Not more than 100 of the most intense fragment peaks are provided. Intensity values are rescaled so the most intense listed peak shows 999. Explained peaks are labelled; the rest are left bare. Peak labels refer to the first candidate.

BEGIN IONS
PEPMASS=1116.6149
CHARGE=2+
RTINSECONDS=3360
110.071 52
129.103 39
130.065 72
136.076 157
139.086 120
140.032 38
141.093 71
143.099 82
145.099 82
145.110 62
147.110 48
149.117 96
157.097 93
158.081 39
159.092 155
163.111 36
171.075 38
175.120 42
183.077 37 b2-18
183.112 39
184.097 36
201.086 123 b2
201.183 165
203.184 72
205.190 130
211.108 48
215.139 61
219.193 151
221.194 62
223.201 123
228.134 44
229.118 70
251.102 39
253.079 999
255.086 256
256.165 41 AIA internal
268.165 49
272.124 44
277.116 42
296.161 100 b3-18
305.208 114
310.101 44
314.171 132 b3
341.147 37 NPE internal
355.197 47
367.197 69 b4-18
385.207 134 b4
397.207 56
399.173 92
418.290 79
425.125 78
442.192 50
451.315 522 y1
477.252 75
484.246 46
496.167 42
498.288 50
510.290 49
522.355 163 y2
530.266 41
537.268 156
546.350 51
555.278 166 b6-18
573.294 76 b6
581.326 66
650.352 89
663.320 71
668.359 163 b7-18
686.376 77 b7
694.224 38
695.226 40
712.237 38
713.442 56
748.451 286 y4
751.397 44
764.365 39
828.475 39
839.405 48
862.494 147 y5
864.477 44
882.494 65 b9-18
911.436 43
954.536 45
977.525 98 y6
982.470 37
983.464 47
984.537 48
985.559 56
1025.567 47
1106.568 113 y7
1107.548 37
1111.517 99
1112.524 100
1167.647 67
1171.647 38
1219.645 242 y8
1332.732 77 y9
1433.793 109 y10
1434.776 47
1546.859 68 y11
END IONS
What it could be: {"EAIASTIITIIEDNPEAK[iTRAQ8plex]": 0.99}
Mods: an iTRAQ 8-plex tag on K18 | Chemical formula: C91[13C]7H166N23[15N]O34 | Theoretical neutral mass: 2231.2203 Da | Precursor mass error: -2.3 ppm | Bond coverage: 14 of 17 | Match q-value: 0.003 | Protein match: Coatomer subunit gamma (C7M84_020386, A0A423SC55) | Location: 416-433 | Protein's organism: Penaeus vannamei | Measured neutral mass: 2231.215 Da | Residues whose order the peaks leave open: E1-A2, S5-T6, P15-E16

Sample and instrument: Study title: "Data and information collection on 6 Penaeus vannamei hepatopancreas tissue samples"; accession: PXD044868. This one is from Penaeus vannamei. The sample: material: hepatopancreas; treatment: white spot syndrome virus infection; time: 12 h post infection. Digestion: trypsin. Instrument | Q Exactive HF.